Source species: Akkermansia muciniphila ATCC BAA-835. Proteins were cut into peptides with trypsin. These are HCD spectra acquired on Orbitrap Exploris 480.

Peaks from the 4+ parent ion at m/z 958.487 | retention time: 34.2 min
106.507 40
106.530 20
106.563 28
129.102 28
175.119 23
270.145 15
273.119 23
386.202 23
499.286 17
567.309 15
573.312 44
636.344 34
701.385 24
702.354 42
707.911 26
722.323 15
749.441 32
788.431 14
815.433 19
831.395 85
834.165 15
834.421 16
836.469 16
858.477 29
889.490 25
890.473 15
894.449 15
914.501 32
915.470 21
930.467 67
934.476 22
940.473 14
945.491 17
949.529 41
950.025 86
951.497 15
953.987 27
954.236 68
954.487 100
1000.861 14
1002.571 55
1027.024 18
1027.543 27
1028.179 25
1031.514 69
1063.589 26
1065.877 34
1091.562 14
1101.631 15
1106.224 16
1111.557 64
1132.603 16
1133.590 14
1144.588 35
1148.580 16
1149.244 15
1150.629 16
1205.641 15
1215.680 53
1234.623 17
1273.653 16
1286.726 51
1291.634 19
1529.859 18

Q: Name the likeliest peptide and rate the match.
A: TGNLLHLSGGISVNGDDKYFGKVGQELTVEEGQAAAR
Assignment confidence: firm
Alternatives: -

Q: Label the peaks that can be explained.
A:
y1: 175.119
b3: 273.119
b4: 386.202
b5: 499.286
b12-17^2: 567.309
y6: 573.312
b6: 636.344
y7: 702.354
b7: 749.441
y8: 831.395
b8: 836.469
y25^3: 894.449
y9: 930.467
y18^2: 945.491
parent-18^4: 953.987
parent-17^4: 954.236
parent-17^4 iso1: 954.487
b29^3: 1000.861
y19^2: 1027.024
y30^3: 1028.179
y10: 1031.514
b11: 1063.589
y31^3: 1065.877
y32^3: 1111.557
b12-18: 1132.603
b12-17: 1133.590
y11: 1144.588
y21^2: 1148.580
y33^3: 1149.244
b12: 1150.629
y23^2: 1234.623
y12: 1273.653
y24^2: 1291.634
Further peaks fit a co-eluting peptide: VTSVDKANVLTNSLLWR (2+, m/z 958.54): b7 701.385, b8 815.433, y7 889.490, b9 914.501, y8 1002.571, y10 1215.680, y11 1286.726